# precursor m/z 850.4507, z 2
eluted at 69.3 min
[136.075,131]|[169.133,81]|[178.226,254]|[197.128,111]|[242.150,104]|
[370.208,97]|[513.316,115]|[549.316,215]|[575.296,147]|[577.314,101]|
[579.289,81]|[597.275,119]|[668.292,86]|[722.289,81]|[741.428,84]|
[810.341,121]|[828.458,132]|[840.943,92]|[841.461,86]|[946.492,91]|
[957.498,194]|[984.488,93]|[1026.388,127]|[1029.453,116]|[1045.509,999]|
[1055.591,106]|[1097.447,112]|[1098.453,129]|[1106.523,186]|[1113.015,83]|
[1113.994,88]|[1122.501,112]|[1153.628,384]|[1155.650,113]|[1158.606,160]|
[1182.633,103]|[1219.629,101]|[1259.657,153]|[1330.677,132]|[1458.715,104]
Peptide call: LQQATLPILSNADC(cam)R (90%)
Mods: carbamidomethylation on C14 | Theoretical neutral mass: 1698.8723 Da | Mass error: +8.6 ppm | Explained intensity: 24%
Labelled peaks:
  1045.51 y9
  1330.68 y12
  242.15 b2
  370.21 b3
  722.29 y6

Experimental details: The proteins had been digested by trypsin. Spectra were recorded on Orbitrap Fusion Lumos using HCD fragmentation.